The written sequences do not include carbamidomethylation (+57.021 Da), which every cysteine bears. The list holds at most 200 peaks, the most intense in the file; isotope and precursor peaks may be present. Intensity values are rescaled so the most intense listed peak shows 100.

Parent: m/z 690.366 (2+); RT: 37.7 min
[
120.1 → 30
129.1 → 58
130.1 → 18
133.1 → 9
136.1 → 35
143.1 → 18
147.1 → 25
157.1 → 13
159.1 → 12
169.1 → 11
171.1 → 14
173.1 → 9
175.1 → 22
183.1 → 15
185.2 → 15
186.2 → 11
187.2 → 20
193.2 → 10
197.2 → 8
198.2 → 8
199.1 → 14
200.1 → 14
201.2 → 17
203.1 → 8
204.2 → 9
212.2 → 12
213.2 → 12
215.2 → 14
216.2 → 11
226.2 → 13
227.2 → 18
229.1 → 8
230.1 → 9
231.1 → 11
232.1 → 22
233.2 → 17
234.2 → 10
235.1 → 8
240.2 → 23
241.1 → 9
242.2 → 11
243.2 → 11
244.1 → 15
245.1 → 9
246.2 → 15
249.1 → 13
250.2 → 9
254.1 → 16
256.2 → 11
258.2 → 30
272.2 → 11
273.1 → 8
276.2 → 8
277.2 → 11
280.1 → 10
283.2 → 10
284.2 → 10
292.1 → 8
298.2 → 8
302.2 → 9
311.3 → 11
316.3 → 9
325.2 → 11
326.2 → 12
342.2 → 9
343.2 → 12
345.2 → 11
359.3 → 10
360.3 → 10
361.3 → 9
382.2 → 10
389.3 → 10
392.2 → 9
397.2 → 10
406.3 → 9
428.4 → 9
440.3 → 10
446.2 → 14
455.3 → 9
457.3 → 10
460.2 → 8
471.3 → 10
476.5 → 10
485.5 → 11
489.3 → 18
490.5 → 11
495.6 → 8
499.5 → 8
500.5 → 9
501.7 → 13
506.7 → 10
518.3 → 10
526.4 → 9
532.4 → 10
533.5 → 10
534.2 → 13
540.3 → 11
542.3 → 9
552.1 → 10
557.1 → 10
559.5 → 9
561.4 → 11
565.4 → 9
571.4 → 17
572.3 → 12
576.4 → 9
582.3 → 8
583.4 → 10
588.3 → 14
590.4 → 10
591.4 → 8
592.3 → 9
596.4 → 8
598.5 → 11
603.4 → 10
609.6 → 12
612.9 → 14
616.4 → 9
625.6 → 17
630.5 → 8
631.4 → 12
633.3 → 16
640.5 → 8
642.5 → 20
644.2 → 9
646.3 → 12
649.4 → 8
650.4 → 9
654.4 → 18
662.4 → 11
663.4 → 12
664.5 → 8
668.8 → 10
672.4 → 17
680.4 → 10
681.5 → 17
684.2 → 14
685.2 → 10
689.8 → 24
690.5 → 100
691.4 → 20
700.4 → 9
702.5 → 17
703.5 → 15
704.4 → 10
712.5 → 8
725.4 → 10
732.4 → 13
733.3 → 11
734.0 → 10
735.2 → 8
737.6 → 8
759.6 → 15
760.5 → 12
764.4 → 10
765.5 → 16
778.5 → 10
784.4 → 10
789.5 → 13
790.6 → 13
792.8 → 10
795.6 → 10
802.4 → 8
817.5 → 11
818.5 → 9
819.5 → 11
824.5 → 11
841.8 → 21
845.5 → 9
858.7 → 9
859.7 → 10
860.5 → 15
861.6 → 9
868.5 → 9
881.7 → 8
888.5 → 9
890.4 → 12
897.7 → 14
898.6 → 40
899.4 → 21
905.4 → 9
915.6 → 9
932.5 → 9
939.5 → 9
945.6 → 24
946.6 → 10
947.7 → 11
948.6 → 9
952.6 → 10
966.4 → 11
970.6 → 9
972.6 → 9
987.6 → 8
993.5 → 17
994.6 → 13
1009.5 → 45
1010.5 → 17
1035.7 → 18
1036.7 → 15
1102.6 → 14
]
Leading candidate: VGTIGYM[+15.9949]APEVVK
How sure: 99%
Modified residues: oxidation on M7 | Molecular formula: C62H102N14O19S | Monoisotopic mass: 1378.7166 Da | Bond coverage: 10 of 12 | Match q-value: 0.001 | Source protein: G protein-coupled receptor kinase (A0A913XMY9) | Position in protein: 356-368 | Measured neutral mass: 1378.717 Da | Residues whose order the peaks leave open: V1-G2, P9-E10
Peaks accounted for: 129.1 a2, 136.1 immonium Y, 147.1 y1, 157.1 b2, 240.2 b3-18, 246.2 y2, 258.2 b3, 343.2 a4, 345.2 y3, 571.4 y5, 642.5 y6, 681.5 precursor-18^2+, 789.5 y7, 888.5 b9-18, 952.6 y8, 1009.5 y9, 1010.5 y9 isotope

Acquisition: Sampled organism(s): Exaiptasia diaphana. The protein sample was treated with trypsin for digestion. Run on Orbitrap Fusion Lumos, fragmented with HCD. Expect fragment mass errors of up to 0.5 m/z.